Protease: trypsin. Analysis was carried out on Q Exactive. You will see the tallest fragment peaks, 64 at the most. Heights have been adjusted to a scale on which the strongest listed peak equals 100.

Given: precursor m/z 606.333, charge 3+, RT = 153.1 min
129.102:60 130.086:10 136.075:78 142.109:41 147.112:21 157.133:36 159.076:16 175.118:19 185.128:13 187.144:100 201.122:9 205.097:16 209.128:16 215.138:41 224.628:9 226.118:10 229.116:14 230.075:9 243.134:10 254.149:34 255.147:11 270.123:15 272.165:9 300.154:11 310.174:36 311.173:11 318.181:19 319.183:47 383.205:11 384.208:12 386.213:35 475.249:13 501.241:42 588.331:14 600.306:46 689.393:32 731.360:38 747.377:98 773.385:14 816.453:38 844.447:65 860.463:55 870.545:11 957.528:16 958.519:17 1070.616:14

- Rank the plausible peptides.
  YWRPQILLFVDNPR (confidence 0.99)

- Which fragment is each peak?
  imm(Y)	136.075
y1	175.118
internal PQ	226.118
internal DN	230.075
y2-NH3	255.147
y3	386.213
y4	501.241
y5	600.306
b5	731.360
y6	747.377
a6	816.453
b6	844.447
y7	860.463
b7	957.528
b8	1070.616

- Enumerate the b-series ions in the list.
  b5, b6, b7 and b8.

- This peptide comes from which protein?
  Vacuolar cation-chloride cotransporter 1 (VHC1, P38329), residues 537 to 550.